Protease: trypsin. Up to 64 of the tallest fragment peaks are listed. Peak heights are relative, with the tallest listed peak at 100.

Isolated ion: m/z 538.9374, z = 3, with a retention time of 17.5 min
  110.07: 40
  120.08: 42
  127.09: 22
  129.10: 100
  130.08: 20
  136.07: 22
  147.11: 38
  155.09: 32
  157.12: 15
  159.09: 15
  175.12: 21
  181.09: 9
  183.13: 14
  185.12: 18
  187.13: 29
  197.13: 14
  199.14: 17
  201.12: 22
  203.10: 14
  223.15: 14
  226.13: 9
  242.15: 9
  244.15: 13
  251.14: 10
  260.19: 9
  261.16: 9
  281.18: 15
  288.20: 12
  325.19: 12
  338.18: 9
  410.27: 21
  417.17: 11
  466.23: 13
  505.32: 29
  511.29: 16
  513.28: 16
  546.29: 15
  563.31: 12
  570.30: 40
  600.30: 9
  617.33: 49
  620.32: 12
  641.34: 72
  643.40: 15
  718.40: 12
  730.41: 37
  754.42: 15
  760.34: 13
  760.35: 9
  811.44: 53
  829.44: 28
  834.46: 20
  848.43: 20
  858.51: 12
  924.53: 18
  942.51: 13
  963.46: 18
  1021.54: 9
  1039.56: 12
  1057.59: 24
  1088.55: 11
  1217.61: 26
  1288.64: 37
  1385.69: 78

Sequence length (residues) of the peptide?
A total of 15 residues.

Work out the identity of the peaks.
175.12 y1+ +R, 288.20 y2+ +L, 546.29 y4+ +EE, 617.33 y5+ +A, 730.41 y6+ +L, 858.51 y7+ +K, 1088.55 y9+ +DD, 1217.61 y10+ +E, 1288.64 y11+ +A, 1385.69 y12+ +P, 600.30 y5-NH3+

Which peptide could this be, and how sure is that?
GATPAEDDKLAEELR
Reliability: 99%